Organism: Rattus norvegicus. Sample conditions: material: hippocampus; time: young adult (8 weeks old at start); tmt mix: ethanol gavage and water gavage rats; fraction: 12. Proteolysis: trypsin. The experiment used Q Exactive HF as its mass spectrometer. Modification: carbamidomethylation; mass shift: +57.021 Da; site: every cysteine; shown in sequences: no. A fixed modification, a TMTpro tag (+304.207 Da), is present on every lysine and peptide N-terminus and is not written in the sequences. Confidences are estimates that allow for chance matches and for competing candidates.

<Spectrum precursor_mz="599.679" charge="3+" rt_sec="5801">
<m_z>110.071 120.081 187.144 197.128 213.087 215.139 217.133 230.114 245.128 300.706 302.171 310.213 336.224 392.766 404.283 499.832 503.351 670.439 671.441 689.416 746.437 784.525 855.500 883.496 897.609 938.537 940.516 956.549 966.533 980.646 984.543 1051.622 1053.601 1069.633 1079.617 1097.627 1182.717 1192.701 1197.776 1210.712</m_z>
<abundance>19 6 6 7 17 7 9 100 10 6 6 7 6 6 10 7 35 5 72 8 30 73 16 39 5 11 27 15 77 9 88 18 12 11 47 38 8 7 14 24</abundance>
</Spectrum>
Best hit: LEAAGHTLIPFLPN
Confidence: 99%
Theoretical neutral mass: 1796.0157 Da; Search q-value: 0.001; Source protein: Fatty-acid amide hydrolase 1 (Faah, P97612); Location: 353-366; Organism: Rattus norvegicus; Observed mass: 1796.015 Da; Order taken from the database: L1-A4, P10-L12, P13-N14
Marked peaks:
230.114  y2
984.543  b7
966.533  b7-H2O
1079.617  b8-H2O
883.496  b6
1097.627  b8
746.437  b5
1210.712  b9
110.071  imm H
213.087  y2-NH3
855.500  a6
956.549  a7
1069.633  a8
245.128  internal PF
217.133  internal PF-CO
689.416  b4
1182.717  a9
197.128  internal TL-H2O
215.139  internal TL
1192.701  b9-H2O
120.081  imm F
187.144  internal TL-CO